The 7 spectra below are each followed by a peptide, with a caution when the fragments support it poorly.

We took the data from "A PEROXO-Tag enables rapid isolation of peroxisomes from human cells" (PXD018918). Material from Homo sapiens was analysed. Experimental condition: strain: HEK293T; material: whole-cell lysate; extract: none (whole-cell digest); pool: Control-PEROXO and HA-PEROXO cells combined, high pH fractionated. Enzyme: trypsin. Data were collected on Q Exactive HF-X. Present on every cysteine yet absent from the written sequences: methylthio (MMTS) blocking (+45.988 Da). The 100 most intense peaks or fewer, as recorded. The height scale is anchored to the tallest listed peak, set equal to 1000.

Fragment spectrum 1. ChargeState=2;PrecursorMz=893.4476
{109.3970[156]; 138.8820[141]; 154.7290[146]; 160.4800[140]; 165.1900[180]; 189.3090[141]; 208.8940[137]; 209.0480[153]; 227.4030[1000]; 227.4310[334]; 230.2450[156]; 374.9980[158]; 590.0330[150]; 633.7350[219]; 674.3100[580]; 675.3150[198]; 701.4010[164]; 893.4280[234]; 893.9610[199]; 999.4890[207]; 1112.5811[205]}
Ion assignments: 674.3100 = y_6; 999.4890 = b_9; 1112.5811 = b_10; 675.3150 = y_6 iso1
Best candidate: DAVQLETLELPPGCVR (60%) / another sequence or form (40%)

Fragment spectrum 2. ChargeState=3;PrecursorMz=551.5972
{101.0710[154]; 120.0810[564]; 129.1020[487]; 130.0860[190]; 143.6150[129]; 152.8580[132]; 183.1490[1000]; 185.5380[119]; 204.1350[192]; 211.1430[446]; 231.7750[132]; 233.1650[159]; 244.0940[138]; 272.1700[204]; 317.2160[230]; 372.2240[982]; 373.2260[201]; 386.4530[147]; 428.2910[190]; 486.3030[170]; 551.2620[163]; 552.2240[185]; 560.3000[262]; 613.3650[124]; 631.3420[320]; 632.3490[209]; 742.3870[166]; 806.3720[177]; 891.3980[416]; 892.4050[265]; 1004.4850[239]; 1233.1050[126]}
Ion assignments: 204.1350 = y_2; 317.2160 = y_3; 560.3000 = y_5; 631.3420 = y_6; 486.3030 = b_4; 806.3720 = b_7; 129.1020 = y_1-H2O; 130.0860 = y_1-NH3; 742.3870 = y_7-H2O; 101.0710 = imm. Q; 120.0810 = imm. F; 632.3490 = y_6 iso1
Best candidate: KPLFCGNSEADQLGK (90%)
Theoretical neutral mass: 1651.7698 Da; Cleavages seen: 6 of 14

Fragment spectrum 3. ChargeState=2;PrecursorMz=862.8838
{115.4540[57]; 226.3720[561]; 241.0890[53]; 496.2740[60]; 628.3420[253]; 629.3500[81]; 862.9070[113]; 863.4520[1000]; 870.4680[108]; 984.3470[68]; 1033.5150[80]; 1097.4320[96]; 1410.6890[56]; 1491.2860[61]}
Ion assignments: 628.3420 = y_5; 870.4680 = y_7; 984.3470 = b_8; 1097.4320 = b_9; 629.3500 = y_5 iso1
Best candidate: NAEDCLYELPENIR (90%)
Theoretical neutral mass: 1723.7546 Da; Cleavages seen: 3 of 13

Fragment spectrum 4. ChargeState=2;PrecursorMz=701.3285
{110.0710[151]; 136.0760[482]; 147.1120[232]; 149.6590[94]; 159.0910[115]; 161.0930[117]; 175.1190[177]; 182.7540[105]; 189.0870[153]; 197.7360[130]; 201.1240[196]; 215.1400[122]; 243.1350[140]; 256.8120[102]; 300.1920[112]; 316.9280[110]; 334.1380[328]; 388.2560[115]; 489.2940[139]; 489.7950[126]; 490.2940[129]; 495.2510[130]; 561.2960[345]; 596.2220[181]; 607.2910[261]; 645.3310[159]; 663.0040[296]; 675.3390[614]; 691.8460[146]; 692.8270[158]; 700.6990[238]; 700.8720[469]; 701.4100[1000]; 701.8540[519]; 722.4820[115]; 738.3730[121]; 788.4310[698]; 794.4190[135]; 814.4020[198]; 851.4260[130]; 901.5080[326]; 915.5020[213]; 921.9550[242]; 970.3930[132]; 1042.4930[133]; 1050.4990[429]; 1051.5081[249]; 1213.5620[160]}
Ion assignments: 175.1190 = y_1; 561.2960 = y_5; 675.3390 = y_6; 788.4310 = y_7; 901.5080 = y_8; 1050.4990 = y_9; 1213.5620 = y_10; 607.2910 = y_10++; 189.0870 = b_2; 334.1380 = b_3-H2O; 596.2220 = b_5-H2O; 161.0930 = a_2; 692.8270 = precursor-NH3++; 215.1400 = int(LT); 136.0760 = imm. Y; 1051.5081 = y_9 iso1
Best candidate: STYCLLNGLTDR (99%)
Theoretical neutral mass: 1400.6428 Da; Cleavages seen: 7 of 11

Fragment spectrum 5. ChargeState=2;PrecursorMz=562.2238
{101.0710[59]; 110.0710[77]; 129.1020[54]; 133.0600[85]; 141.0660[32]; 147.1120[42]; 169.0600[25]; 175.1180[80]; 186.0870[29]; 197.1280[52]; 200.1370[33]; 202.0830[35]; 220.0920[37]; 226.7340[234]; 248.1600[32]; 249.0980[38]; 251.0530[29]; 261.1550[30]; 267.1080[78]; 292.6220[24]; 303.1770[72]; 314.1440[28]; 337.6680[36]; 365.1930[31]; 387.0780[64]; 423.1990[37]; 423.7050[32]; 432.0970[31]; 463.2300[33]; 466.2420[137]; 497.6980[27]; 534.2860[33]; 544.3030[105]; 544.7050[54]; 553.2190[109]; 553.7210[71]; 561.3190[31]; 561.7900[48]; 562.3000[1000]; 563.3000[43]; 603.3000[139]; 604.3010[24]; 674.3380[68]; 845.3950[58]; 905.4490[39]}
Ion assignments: 175.1180 = y_1; 303.1770 = y_2; 466.2420 = y_3; 603.3000 = y_4; 674.3380 = y_5; 337.6680 = y_5++; 845.3950 = y_7; 423.1990 = y_7++; 497.6980 = y_8++; 432.0970 = b_4-H2O; 251.0530 = a_2; 553.2190 = precursor-H2O++; 186.0870 = int(NA); 101.0710 = imm. Q; 110.0710 = imm. H; 423.7050 = y_7++ iso1; 553.7210 = precursor-H2O++ iso1; 604.3010 = y_4 iso1
Best candidate: ECGNAHYQR (99%)
Theoretical neutral mass: 1122.4335 Da; Cleavages seen: 7 of 8

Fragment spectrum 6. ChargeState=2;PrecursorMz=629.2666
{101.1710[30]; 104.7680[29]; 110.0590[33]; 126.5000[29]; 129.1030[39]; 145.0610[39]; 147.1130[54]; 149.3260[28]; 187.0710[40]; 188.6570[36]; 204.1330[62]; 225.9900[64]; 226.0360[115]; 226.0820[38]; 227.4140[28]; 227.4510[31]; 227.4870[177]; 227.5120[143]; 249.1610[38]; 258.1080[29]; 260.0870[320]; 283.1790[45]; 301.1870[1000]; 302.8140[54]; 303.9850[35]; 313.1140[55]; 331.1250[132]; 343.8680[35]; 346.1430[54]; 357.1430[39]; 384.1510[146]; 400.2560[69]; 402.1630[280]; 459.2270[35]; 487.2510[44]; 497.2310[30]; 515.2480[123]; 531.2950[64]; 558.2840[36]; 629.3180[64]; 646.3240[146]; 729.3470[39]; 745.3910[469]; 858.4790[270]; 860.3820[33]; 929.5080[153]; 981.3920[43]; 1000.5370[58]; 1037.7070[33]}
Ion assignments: 147.1130 = y_1; 145.0610 = b_2; 260.0870 = b_3; 331.1250 = b_4; 129.1030 = y_1-H2O; 313.1140 = b_4-H2O
Best candidate: SGDAMGMNM(+15.99)ISK (35%) / SGDAMGM(+15.99)NMISK (30%) / SGDAM(+15.99)GMNMISK (25%)

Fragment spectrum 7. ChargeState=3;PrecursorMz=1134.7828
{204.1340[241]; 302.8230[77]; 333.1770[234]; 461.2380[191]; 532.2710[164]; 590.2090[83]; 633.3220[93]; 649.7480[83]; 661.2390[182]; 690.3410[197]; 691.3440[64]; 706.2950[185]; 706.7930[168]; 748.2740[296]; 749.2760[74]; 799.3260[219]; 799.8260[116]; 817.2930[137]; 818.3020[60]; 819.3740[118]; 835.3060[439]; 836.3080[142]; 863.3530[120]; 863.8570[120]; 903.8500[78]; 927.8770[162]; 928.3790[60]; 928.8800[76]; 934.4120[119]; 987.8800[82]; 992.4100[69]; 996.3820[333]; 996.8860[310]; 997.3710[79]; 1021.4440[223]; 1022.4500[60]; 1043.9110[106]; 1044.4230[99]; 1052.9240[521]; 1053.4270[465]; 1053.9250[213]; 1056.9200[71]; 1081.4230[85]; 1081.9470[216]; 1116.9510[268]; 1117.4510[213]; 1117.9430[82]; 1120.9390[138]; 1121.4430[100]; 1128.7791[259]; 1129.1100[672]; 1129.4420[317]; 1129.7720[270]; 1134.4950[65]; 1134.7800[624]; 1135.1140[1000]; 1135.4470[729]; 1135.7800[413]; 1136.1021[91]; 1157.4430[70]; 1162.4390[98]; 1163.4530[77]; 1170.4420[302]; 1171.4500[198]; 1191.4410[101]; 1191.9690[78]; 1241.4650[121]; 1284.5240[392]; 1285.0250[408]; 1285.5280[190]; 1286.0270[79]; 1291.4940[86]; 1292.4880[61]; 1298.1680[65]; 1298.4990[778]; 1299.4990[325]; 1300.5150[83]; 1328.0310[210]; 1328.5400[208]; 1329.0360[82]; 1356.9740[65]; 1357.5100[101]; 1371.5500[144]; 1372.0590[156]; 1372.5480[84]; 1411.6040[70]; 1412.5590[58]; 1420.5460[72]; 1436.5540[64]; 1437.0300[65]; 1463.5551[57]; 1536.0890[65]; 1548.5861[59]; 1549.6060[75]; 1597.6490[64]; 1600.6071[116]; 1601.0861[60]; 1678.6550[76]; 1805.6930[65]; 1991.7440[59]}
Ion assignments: 204.1340 = y_2; 333.1770 = y_3; 461.2380 = y_4; 532.2710 = y_5; 633.3220 = y_6; 690.3410 = y_7; 819.3740 = y_8; 934.4120 = y_9; 1021.4440 = y_10; 1170.4420 = y_11; 1241.4650 = y_12; 1298.4990 = y_13; 649.7480 = y_13++; 706.2950 = y_14++; 1597.6490 = y_16; 799.3260 = y_16++; 863.3530 = y_17++; 927.8770 = y_18++; 1120.9390 = y_21++; 1284.5240 = y_24++; 1328.0310 = y_25++; 1371.5500 = y_26++; 590.2090 = b_7; 661.2390 = b_8; 748.2740 = b_9; 835.3060 = b_10; 1162.4390 = b_13; 1291.4940 = b_14; 1420.5460 = b_15; 1548.5861 = b_16; 1805.6930 = b_18; 1991.7440 = b_20; 817.2930 = b_10-H2O; 1128.7791 = precursor-H2O+++; 1129.1100 = precursor-NH3+++; 1134.7800 = precursor+++; 691.3440 = y_7 iso1; 706.7930 = y_14++ iso1; 749.2760 = b_9 iso1; 799.8260 = y_16++ iso1; 818.3020 = b_10-H2O iso1; 836.3080 = b_10 iso1; 863.8570 = y_17++ iso1; 928.3790 = y_18++ iso1; 928.8800 = y_18++ iso2; 1022.4500 = y_10 iso1; 1121.4430 = y_21++ iso1; 1129.4420 = precursor-NH3+++ iso1; 1129.7720 = precursor-NH3+++ iso2; 1135.1140 = precursor+++ iso1; 1135.4470 = precursor+++ iso2; 1135.7800 = precursor+++ iso3; 1171.4500 = y_11 iso1; 1285.0250 = y_24++ iso1; 1285.5280 = y_24++ iso2; 1286.0270 = y_24++ iso3; 1292.4880 = b_14 iso1; 1299.4990 = y_13 iso1; 1328.5400 = y_25++ iso1; 1329.0360 = y_25++ iso2; 1372.0590 = y_26++ iso1
Best candidate: EGGGDSSASSPTEEEQEQGEIGACSDEGTAQEGK (98%)
Theoretical neutral mass: 3401.3267 Da; Cleavages seen: 23 of 33